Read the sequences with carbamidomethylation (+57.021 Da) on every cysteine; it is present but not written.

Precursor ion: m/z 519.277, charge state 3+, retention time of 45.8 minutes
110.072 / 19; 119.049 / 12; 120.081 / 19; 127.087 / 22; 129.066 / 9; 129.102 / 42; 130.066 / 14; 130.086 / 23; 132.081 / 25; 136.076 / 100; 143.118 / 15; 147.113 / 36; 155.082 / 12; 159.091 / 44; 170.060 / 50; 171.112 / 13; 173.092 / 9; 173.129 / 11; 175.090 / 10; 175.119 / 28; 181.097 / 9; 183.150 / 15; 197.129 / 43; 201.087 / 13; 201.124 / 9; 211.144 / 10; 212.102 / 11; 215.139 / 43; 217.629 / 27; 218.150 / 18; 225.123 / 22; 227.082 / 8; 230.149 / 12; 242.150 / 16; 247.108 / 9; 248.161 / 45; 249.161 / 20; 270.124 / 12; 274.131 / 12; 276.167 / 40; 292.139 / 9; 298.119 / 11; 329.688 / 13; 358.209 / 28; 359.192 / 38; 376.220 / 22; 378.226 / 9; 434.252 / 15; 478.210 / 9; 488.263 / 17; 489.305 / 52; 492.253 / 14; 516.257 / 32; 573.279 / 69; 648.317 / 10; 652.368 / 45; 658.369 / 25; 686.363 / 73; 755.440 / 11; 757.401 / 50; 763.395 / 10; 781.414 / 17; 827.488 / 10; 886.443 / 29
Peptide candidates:
1) ELGPHGLAEYLQTK - 90%
Mods: none; Chemical formula: C70H110N18O22; Matched intensity: 60%; Precursor neutral mass: 1554.809 Da
Identified fragments:
ion	m/z
imm. Y	136.076
b7-H2O	686.363
b6-H2O	573.279
y4	489.305
b8-H2O	757.401
y5	652.368
y2	248.161
a2	215.139
y1-H2O	129.102
y3-NH3	359.192
y1	147.113
b5-H2O	516.257
b9-H2O	886.443
y3-H2O	358.209
y1-NH3	130.086
int GP-CO	127.087
b2-H2O	225.123
y3	376.220
imm. H	110.072
y6	781.414
int LQ	242.150
int LG-CO	143.118
int AE	201.087
int LG	171.112
y2-H2O	230.149
int GP	155.082
y6-H2O	763.395
int GPH	292.139
int AE-CO	173.092

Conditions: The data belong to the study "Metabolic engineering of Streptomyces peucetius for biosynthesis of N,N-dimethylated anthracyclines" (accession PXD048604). Material from Streptomyces peucetius subsp. caesius was analysed. The proteins were cleaved with trypsin. Spectra were recorded on Q Exactive HF using HCD fragmentation.